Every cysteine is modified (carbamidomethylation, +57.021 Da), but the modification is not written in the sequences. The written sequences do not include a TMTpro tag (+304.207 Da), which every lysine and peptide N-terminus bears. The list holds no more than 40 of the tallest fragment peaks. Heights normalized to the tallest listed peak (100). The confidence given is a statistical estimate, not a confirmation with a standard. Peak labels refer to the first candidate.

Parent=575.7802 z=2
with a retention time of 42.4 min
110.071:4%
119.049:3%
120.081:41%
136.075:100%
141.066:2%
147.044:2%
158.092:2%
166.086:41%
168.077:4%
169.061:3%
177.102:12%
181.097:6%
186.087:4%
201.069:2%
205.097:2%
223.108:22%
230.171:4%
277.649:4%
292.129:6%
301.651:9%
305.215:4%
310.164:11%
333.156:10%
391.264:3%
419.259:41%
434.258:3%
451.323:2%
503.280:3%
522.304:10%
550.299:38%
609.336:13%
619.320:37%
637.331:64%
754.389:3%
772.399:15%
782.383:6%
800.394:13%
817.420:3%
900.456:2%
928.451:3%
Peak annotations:
136.075  Y immonium
637.331  b3
120.081  F immonium
419.259  b1
166.086  y1
550.299  b2
619.320  b3-H2O
223.108  y2
772.399  a4
800.394  b4
609.336  a3
522.304  a2
333.156  y3-H2O
782.383  b4-H2O
292.129  int(YQ)
305.215  tag ion
186.087  int(QG)
928.451  b5
391.264  a1
205.097  y2-H2O
158.092  int(QG-CO)
900.456  a5
Putative peptide: NMSYQGF, probability 0.99
Intensity explained: 86%; Cleavages seen: 6 of 6; Source protein: Leucine--tRNA ligase, cytoplasmic (LARS1, Q9P2J5); Location: 333-339; Neutral mass: 1149.546 Da

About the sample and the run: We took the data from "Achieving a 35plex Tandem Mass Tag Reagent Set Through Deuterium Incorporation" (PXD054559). In terms of species, the sample is from Homo sapiens. Experimental condition: material: cells. Cleaved with trypsin. Tandem mass spectra were obtained by HCD.